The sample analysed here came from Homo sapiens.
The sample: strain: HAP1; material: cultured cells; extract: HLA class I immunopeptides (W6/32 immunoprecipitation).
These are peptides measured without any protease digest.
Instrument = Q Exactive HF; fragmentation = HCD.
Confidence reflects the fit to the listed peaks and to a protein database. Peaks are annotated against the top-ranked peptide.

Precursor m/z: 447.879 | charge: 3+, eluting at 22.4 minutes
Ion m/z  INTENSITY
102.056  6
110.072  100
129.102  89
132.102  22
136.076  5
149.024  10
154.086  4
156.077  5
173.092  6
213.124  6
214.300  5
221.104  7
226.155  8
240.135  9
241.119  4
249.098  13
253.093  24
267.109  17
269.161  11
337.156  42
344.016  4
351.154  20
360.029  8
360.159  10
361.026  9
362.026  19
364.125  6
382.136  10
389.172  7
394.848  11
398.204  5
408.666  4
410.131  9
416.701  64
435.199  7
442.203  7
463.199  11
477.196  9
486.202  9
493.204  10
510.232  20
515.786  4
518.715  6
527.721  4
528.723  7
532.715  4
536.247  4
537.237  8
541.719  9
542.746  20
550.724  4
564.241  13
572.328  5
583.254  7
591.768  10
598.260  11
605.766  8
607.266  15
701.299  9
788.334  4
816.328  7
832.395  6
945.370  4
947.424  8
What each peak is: y1 +L 132.102; y2 +H 269.161; y3 +E 398.204; y6 +YRD 832.395; y6(2+) 416.701; y7 +D 947.424; y8(2+) +H 542.746; y9(2+) +E 607.266; b4 510.232; b8(2+) 537.237; b9(2+) +H 605.766; y9-18(2+) 598.260; b2-18 240.135; b2-17 241.119; b4-17 493.204; b8-17(2+) 528.723; precursor-17(3+) 442.203; int(EH-18) 249.098; int(HD) 253.093; int(EH) 267.109; int(EHD-18) 364.125; int(EHD) 382.136; int(DYR) 435.199; int(YRDE) 564.241; imm E 102.056; imm H 110.072; imm Y 136.076
Matches:
1) KEHDYRDEHL (confidence 0.99)
Mods: none; Monoisotopic mass: 1340.6109 Da; Backbone bonds with an ion: 7 of 9; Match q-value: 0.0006; Source protein: Cytoplasmic dynein 1 light intermediate chain 2 (DYNC1LI2, O43237); Position in protein: 242-251; Protein's organism: Homo sapiens; Observed mass: 1340.615 Da